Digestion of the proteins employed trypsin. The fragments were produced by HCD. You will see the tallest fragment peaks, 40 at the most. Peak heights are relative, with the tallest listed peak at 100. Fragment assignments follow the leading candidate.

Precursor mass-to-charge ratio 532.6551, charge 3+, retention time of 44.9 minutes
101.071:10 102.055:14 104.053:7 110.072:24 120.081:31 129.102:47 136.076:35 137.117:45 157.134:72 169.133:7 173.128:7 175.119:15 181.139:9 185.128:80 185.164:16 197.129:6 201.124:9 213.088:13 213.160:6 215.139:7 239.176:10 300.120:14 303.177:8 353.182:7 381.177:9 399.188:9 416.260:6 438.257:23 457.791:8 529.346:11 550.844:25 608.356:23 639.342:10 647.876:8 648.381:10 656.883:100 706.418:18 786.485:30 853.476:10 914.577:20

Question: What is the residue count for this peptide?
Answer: The peptide has 14 residues.

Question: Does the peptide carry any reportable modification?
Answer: No, there is none to report.

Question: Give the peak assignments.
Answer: 175.119 [y1], 303.177 [y2], 416.260 [y3], 529.346 [y4], 786.485 [y6], 914.577 [y7], 457.791 [y7²⁺], 550.844 [y9²⁺], 608.356 [y10²⁺], 656.883 [y11²⁺], 438.257 [y11³⁺], 706.418 [y12²⁺], 185.128 [b2], 647.876 [y11-H2O²⁺], 157.134 [a2], 169.133 [VP-CO internal], 185.164 [LV-CO internal], 197.129 [VP internal], 213.088 [PD internal], 213.160 [LV internal], 300.120 [PDS internal], 399.188 [VPDS internal], 101.071 [Q immonium], 102.055 [E immonium], 648.381 [y11-H2O²⁺ iso1]

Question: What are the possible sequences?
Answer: {"ALVPDSVKKELLQR": 0.99}